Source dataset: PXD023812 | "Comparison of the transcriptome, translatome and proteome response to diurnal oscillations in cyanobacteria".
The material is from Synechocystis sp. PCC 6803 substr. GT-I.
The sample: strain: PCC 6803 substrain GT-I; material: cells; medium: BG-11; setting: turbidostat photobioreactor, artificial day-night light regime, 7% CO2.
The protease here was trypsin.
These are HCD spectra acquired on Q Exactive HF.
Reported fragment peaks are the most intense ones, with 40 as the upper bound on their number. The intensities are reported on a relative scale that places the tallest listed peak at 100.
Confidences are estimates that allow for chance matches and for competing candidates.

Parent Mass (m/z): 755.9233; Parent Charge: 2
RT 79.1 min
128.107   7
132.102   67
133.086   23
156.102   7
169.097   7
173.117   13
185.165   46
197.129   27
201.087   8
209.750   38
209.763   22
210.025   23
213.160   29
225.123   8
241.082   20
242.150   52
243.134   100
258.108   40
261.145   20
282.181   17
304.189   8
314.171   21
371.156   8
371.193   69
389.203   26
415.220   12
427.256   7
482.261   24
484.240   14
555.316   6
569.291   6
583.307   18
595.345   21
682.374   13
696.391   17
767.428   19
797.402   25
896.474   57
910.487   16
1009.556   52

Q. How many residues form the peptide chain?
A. It has 14 residues.

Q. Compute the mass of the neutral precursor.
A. Result 1509.832 Da; calc: (m/z − 1.00728) × 2.

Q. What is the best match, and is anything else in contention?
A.
#1 IVDSPALAEIIQEL (99%)

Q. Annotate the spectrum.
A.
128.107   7 unassigned
132.102   67 y1
133.086   23 unassigned
156.102   7 unassigned
169.097   7 internal PA
173.117   13 unassigned
185.165   46 a2
197.129   27 unassigned
201.087   8 internal AE
209.750   38 unassigned
209.763   22 unassigned
210.025   23 unassigned
213.160   29 b2
225.123   8 unassigned
241.082   20 unassigned
242.150   52 internal IQ
243.134   100 y2-H2O
258.108   40 internal QE
261.145   20 y2
282.181   17 internal PAL
304.189   8 unassigned
314.171   21 internal LAE
371.156   8 internal DSPA
371.193   69 y3-H2O
389.203   26 y3
415.220   12 b4
427.256   7 internal LAEI
482.261   24 internal PALAE
484.240   14 unassigned
555.316   6 a6
569.291   6 unassigned
583.307   18 b6
595.345   21 internal PALAEI
682.374   13 unassigned
696.391   17 b7
767.428   19 b8
797.402   25 unassigned
896.474   57 b9
910.487   16 unassigned
1009.556   52 b10

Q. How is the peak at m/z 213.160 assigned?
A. The peak at m/z 213.160 is the ion b2, which here means the first 2 residues (IV), charge 1+.

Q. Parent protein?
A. Membrane protein (pilM, P74186), residues 57 to 70.

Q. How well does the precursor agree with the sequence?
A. +2.0 ppm, based on a calculated m/z of 755.9218.